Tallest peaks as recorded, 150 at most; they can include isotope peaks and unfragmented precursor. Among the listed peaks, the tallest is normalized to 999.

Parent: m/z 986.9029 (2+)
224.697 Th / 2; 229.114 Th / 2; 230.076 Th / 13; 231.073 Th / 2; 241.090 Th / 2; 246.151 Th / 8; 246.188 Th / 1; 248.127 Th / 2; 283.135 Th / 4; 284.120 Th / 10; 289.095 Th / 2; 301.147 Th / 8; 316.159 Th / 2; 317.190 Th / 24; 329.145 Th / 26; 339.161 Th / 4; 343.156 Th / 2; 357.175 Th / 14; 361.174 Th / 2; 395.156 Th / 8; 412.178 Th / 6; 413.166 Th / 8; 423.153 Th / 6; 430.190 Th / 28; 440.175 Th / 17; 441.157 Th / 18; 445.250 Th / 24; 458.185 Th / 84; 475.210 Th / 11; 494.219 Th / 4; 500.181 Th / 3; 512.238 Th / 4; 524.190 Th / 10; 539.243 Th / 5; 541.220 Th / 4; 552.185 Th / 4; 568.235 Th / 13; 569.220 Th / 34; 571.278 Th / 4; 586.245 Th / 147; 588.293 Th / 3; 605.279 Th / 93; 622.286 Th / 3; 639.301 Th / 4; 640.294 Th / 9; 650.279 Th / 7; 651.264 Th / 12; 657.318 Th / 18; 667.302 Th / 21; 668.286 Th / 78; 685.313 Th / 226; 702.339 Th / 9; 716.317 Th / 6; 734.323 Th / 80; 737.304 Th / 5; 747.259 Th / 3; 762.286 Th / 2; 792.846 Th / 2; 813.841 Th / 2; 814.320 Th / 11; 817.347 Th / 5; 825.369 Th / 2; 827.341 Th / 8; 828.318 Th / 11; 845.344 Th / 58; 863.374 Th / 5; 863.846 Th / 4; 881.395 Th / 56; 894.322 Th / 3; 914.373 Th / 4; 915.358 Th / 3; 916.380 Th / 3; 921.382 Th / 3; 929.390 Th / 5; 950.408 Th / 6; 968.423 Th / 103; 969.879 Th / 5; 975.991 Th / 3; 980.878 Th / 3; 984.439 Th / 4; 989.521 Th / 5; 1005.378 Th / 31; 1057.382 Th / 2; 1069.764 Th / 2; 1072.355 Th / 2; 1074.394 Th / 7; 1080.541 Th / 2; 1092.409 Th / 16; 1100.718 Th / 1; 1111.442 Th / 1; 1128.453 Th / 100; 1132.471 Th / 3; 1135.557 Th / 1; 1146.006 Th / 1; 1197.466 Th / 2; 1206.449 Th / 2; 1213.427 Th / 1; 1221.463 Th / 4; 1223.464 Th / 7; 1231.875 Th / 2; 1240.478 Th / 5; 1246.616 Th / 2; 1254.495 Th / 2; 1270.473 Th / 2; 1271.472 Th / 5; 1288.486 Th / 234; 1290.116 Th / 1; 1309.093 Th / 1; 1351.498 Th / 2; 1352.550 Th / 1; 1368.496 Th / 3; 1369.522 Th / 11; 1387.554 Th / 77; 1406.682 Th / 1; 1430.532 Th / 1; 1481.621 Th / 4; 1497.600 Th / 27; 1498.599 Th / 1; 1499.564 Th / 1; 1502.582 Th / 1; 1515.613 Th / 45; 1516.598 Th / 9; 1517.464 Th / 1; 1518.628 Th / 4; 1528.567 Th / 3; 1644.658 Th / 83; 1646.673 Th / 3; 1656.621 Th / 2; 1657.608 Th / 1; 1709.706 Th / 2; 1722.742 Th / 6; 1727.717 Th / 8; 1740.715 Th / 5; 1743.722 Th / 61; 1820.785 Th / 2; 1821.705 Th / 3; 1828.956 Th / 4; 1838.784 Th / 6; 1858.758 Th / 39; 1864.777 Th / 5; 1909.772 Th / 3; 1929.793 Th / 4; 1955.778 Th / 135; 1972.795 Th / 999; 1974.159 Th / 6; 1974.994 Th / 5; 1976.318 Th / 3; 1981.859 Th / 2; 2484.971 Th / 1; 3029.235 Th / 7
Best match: NN(+0.98)VEQVC(+57.02)C(+57.02)SFEC(+57.02)QAAR
Match probability: 75%
Lower-ranked matches: N(+0.98)NVEQVC(+57.02)C(+57.02)SFEC(+57.02)QAAR (prob. 20%)
Localization is not certain.
Observed mass: 1971.791 Da
Fragment matches, assuming the first: 317.190 is y3, 445.250 is y4, 605.279 is y5, 734.323 is y6, 881.395 is y7, 968.423 is y8, 1128.453 is y9, 1288.486 is y10, 1387.554 is y11, 1515.613 is y12, 1644.658 is y13, 1743.722 is y14, 1858.758 is y15, 230.076 is b2, 329.145 is b3, 458.185 is b4, 586.245 is b5, 685.313 is b6, 845.344 is b7, 1005.378 is b8, 1092.409 is b9, 1656.621 is b13, 716.317 is y6-H2O, 863.374 is y7-H2O, 950.408 is y8-H2O, 1270.473 is y10-H2O, 1497.600 is y12-H2O, 814.320 is y13-NH3²⁺, 863.846 is y14-NH3²⁺, 440.175 is b4-H2O, 441.157 is b4-NH3, 568.235 is b5-H2O, 569.220 is b5-NH3, 667.302 is b6-H2O, 668.286 is b6-NH3, 827.341 is b7-H2O, 828.318 is b7-NH3, 1074.394 is b9-H2O, 1221.463 is b10-H2O, 1351.498 is b11-NH3, 301.147 is a3, 430.190 is a4, 657.318 is a6, 817.347 is a7, 1972.795 is parent, 289.095 is int(C(+57.02)Q), 357.175 is int(VEQ), 1498.599 is y12-H2O iso1

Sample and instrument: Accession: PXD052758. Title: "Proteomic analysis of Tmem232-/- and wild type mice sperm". The material is from Mus musculus. Conditions of this sample: material: sperm from caudal epididymis; time: 8 weeks old; multiplexed genotypes: Tmem232 knockout and wild type. The peptides result from digestion with trypsin. Instrument | timsTOF Pro. Processing: isotope clusters collapsed and converted to charge 1; other peaks left as measured.